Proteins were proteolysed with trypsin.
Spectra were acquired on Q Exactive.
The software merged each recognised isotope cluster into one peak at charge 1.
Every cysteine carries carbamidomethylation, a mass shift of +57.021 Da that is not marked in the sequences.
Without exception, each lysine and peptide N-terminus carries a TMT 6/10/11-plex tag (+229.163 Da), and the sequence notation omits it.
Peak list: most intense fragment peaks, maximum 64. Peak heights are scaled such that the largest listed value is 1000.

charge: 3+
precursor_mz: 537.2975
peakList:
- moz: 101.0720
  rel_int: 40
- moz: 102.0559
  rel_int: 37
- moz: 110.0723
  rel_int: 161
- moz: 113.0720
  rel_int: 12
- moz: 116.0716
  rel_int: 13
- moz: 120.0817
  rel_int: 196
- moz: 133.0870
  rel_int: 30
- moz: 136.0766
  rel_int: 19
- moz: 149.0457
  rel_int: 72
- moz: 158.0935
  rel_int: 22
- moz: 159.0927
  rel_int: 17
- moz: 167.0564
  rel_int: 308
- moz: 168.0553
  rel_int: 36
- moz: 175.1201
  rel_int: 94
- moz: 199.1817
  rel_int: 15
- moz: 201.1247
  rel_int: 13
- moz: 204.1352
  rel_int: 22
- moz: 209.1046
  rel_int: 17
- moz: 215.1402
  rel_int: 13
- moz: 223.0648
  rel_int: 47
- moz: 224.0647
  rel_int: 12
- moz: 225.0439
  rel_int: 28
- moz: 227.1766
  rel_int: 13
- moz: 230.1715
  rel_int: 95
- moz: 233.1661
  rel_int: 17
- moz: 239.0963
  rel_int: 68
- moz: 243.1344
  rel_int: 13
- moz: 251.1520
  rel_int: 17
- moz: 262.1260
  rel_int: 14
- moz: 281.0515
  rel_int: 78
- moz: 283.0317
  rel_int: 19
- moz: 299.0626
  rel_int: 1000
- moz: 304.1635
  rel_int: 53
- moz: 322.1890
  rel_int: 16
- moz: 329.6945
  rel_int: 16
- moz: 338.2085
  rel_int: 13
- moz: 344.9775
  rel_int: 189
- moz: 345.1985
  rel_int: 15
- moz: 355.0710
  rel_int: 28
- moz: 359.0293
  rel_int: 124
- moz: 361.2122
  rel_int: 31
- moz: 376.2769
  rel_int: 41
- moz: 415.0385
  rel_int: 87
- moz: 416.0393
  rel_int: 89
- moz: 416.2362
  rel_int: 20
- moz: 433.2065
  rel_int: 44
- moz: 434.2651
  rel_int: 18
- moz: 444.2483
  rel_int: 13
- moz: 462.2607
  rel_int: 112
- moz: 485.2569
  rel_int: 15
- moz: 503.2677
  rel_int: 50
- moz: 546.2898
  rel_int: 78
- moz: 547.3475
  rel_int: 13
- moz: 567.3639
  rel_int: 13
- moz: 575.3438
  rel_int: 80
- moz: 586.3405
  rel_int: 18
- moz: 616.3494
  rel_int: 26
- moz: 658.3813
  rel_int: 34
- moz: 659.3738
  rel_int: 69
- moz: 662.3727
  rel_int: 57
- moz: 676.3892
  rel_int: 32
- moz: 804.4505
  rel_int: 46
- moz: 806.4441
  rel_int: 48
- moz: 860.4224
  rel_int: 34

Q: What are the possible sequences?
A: MTLTQFLIEER
Est. probability: 0.99

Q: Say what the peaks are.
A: 101.0720 immonium Q, 102.0559 immonium E, 120.0817 immonium F, 158.0935 y1-NH3, 175.1201 y1, 230.1715 whole tag, 304.1635 y2, 361.2122 b1, 433.2065 y3, 434.2651 a2, 444.2483 b2-H2O, 462.2607 b2, 546.2898 y4, 547.3475 a3, 575.3438 b3, 658.3813 b4-H2O, 659.3738 y5, 676.3892 b4, 804.4505 b5, 806.4441 y6

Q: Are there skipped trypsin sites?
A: None.

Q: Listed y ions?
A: y1, y2, y3, y4, y5 and y6.

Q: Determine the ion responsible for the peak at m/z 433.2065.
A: m/z 433.2065 is assigned as y3, that is, the last 3 residues (EER), charge 1+.